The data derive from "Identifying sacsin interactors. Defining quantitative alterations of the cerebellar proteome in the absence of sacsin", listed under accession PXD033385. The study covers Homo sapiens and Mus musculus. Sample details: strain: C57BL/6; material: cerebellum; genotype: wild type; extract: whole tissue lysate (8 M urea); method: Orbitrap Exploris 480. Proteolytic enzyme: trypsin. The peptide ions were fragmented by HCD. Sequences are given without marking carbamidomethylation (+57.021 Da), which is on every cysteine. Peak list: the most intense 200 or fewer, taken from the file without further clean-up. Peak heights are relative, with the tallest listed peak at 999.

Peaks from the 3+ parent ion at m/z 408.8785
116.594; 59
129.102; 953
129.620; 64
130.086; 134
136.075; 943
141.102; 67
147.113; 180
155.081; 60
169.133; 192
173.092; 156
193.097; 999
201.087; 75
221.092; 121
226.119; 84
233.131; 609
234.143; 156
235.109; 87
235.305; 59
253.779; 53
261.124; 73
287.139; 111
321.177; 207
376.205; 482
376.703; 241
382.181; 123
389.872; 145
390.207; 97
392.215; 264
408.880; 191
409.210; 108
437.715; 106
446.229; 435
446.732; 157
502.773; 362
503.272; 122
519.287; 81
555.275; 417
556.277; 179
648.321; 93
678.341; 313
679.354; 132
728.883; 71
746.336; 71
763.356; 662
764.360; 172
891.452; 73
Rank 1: GYLKDEDRTK
Conf.: 0.99
PTMs: none; Molecular formula: C52H85N15O19; Calculated monoisotopic mass: 1223.6146 Da; Error: -0.8 ppm; Explained intensity: 59%; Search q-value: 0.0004; Organism: Mus musculus; Neutral mass: 1223.614 Da
Peak identities: a(2) at 193.097 | y(1)-H2O at 129.102 | immonium Y at 136.075 | y(6) at 763.356 | y(7)^2+ at 446.229 | y(8)^2+ at 502.773 | precursor^3+ at 408.880 | y(1) at 147.113 | y(6) 13C at 764.360 | y(7)^2+ 13C at 446.732 | y(9)^3+ at 389.872 | y(1)-NH3 at 130.086 | y(6)^2+ at 382.181 | y(8)^2+ 13C at 503.272 | b(2) at 221.092 | precursor^3+ 13C at 409.210 | y(7)-NH3^2+ at 437.715 | y(9)^3+ 13C at 390.207 | y(4) at 519.287 | y(7) at 891.452 | y(6)-NH3 at 746.336